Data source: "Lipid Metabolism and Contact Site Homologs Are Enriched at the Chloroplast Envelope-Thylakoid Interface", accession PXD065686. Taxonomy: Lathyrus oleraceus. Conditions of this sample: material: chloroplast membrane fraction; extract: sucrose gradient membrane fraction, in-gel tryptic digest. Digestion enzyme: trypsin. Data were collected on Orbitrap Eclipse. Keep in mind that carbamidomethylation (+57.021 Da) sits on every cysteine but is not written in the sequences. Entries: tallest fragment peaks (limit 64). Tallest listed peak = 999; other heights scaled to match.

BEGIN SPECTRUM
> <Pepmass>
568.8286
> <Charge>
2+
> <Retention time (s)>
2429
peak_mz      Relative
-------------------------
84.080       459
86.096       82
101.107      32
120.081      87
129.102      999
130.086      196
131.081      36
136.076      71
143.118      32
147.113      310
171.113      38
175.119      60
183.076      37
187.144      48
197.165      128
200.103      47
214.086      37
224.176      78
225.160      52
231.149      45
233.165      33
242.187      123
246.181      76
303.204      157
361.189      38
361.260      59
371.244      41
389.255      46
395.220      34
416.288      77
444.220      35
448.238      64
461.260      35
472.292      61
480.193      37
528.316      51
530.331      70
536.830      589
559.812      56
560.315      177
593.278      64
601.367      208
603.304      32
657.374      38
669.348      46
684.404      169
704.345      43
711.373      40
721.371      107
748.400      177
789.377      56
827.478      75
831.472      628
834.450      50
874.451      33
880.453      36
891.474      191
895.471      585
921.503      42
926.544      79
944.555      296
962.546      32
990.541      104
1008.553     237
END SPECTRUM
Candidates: {"KLFM[+15.9949]ANIGVK": "99%"}
Modified residues: oxidation on M4 | Elemental formula: C52H89N13O13S | Theoretical neutral mass: 1135.6424 Da | Mass error: +0.3 ppm | Explained intensity: 87% | Cleavages seen: 9 of 9 | Protein: Uncharacterized protein (KIW84_057006, A0A9D5AHJ7) | Species: Pisum sativum | Observed mass: 1135.643 Da
Matched peaks:
129.102: y1-H2O
831.472: y8-CH4SO
536.830: p-CH4SO(2+)
895.471: y8
84.080: K-NH3 immonium
147.113: y1
944.555: y9-CH4SO
1008.553: y9
601.367: y6
130.086: y1-NH3
891.474: b8
748.400: y7
560.315: p-NH3(2+)
684.404: y7-CH4SO
303.204: y3
242.187: b2
721.371: b6
990.541: b9
120.081: F immonium
86.096: L/I immonium
926.544: b9-CH4SO
224.176: b2-H2O
416.288: y4
246.181: y2
827.478: b8-CH4SO
530.331: y5
448.238: y8(2+)
472.292: b4-CH4SO
361.260: a3
225.160: b2-NH3
834.450: b7
389.255: b3
704.345: b6-NH3
371.244: b3-H2O
657.374: b6-CH4SO
171.113: internal-IG
361.189: b6(2+)
480.193: internal-FM[+15.9949]AN
874.451: b8-NH3
143.118: internal-IG-CO
101.107: a1
962.546: a9